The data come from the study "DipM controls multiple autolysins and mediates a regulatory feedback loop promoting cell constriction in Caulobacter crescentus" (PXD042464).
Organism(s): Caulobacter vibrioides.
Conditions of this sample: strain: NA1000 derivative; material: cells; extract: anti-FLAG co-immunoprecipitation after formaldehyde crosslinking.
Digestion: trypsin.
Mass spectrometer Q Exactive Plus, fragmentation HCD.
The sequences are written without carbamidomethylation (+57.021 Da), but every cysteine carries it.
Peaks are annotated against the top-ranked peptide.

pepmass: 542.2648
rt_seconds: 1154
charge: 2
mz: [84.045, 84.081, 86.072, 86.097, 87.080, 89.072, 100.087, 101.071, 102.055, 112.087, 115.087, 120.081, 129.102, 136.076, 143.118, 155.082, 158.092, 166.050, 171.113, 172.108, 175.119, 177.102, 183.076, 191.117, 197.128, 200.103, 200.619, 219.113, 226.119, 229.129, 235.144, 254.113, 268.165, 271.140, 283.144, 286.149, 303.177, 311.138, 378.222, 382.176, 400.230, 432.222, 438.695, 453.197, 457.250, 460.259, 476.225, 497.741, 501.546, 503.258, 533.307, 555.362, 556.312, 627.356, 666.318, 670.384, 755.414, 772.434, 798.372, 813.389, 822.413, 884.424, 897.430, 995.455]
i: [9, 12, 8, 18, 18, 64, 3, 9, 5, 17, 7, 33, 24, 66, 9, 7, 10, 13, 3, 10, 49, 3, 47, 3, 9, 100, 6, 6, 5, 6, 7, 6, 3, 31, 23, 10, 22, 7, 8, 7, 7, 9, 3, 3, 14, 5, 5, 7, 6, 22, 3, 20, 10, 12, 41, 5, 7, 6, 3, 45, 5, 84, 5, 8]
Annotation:
y1 +R: 175.119
y3 +GA: 303.177
y4 +E: 432.222
y5 +A: 503.258
y6 +Y: 666.318
y7 +F: 813.389
y8 +A: 884.424
b2 +AQ: 200.103
b3 +A: 271.140
y1-NH3: 158.092
y2-NH3: 229.129
y3-NH3: 286.149
y9-NH3: 995.455
y9-H2O 2+: 497.741
b2-NH3: 183.076
b3-NH3: 254.113
a2: 172.108
int(AF-CO): 191.117
int(AF): 219.113
int(FY-CO): 283.144
int(FY): 311.138
int(AFY): 382.176
imm. E-H2O: 84.045
imm. Q: 101.071
imm. E: 102.055
imm. R-NH3: 112.087
imm. F: 120.081
imm. Y: 136.076
Best match: AQAFYAEGAR [99%]
Calculated monoisotopic mass: 1082.5145 Da
Explained intensity: 67%
Bond coverage: 7 of 9
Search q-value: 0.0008
From protein: Soluble lytic murein transglycosylase SdpA (sdpA, A0A0H3C7P1)
Taxon: Caulobacter vibrioides
Measured neutral mass: 1082.515 Da
Cleavage: one end was not made by the enzyme
Residues the ladder does not order: A1-Q2, G8-A9